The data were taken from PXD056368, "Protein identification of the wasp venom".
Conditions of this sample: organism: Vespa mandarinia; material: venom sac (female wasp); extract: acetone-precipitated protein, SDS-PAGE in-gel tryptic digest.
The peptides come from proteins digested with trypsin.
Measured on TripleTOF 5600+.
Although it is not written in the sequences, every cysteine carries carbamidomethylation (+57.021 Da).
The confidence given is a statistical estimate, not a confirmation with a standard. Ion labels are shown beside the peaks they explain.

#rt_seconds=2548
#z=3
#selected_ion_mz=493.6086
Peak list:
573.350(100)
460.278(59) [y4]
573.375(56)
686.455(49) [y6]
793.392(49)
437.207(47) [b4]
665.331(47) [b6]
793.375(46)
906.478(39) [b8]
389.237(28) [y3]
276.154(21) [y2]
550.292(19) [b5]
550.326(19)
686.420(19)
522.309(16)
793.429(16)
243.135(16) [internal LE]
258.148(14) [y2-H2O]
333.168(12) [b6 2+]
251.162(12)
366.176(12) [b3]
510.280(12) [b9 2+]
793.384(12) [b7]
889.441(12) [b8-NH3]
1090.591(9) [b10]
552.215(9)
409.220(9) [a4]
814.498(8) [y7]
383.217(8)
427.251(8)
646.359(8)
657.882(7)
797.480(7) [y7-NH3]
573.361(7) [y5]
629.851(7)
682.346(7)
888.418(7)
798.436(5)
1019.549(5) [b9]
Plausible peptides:
- LHDALDQLLALEK (confident)
Mods: none
Molecular formula: C66H111N17O21
Theoretical neutral mass: 1477.8140 Da
Precursor error: -6.8 ppm
Share of listed intensity explained: 53%
Bonds covered: 9 of 12
Residues the ladder does not order: L1-D3, E12-K13